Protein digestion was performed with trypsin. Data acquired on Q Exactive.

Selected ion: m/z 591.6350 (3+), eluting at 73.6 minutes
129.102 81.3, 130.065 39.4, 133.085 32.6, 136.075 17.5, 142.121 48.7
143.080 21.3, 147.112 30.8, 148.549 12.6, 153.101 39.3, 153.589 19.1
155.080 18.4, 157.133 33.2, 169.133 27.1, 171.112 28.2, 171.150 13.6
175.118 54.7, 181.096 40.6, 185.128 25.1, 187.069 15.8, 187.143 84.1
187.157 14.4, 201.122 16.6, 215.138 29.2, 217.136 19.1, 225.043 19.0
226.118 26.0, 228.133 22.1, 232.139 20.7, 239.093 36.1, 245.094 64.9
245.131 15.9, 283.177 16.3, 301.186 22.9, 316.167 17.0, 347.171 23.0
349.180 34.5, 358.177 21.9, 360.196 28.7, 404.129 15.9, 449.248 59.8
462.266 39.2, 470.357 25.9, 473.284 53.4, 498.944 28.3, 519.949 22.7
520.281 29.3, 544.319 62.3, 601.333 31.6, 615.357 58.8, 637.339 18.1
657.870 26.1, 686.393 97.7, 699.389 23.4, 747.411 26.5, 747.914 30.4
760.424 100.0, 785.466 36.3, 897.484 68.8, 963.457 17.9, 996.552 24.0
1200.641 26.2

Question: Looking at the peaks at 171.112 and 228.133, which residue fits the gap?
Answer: The match is glycine (G): gap 57.021, residue mass 57.021.

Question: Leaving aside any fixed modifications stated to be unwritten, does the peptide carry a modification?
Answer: Negative.

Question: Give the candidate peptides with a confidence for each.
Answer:
  LGGMVTANDEVAAALQGR	0.99

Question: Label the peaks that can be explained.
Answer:
153.101 → b2-H2O
171.112 → b2
175.118 → y1
228.133 → b3
232.139 → y2
360.196 → y3
449.248 → y9-NH3^2
473.284 → y4
544.319 → y5
615.357 → y6
686.393 → y7
785.466 → y8
897.484 → y9-NH3

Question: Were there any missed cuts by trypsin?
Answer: Missed cleavages: none.